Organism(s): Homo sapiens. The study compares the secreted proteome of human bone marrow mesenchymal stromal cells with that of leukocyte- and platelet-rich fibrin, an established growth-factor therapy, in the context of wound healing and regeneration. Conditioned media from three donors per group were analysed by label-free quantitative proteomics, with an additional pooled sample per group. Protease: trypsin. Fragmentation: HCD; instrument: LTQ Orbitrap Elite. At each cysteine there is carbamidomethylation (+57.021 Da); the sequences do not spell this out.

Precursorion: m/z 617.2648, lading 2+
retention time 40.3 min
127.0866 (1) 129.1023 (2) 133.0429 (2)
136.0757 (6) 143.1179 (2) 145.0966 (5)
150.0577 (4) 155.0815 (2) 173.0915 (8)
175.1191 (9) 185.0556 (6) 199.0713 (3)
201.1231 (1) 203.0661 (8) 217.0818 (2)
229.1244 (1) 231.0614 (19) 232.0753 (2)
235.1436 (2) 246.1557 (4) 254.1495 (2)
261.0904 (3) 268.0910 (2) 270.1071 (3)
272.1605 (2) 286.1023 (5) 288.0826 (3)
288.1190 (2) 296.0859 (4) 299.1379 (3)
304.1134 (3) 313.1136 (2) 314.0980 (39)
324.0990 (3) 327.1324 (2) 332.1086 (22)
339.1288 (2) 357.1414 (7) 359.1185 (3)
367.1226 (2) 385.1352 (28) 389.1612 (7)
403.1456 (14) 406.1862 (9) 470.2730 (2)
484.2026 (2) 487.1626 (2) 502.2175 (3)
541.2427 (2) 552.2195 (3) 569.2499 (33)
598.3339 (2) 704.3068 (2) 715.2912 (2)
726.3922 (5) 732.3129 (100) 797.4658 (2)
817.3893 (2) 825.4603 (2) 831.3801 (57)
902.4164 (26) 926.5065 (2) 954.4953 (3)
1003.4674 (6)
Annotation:
175.1191,y(1)
246.1557,y(2)
406.1862,y(3)
569.2499,y(4)
732.3129,y(5)
831.3801,y(6)
902.4164,y(7)
1003.4674,y(8)
231.0614,b(2)
332.1086,b(3)
403.1456,b(4)
502.2175,b(5)
389.1612,y(3)-NH3
552.2195,y(4)-NH3
715.2912,y(5)-NH3
314.0980,b(3)-H2O
385.1352,b(4)-H2O
484.2026,b(5)-H2O
203.0661,a(2)
304.1134,a(3)
145.0966,internal TA-CO
155.0815,internal TA-H2O
173.0915,internal TA
199.0713,internal DT-H2O
217.0818,internal DT
232.0753,internal CA
254.1495,internal TAV-H2O
270.1071,internal DTA-H2O
272.1605,internal TAV
288.1190,internal DTA
299.1379,internal YY-CO
324.0990,internal YC
327.1324,internal YY
487.1626,internal YYC
133.0429,immonium C(cam)
136.0757,immonium Y
Leading candidate: DDTAVYYCAR, very strong
Modified residues: only the fixed ones; Elemental formula: C52H76N14O19S; Calculated mass: 1232.5132 Da; Cleavages seen: 8 of 9; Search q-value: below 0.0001; Order not fixed by the main ion series: none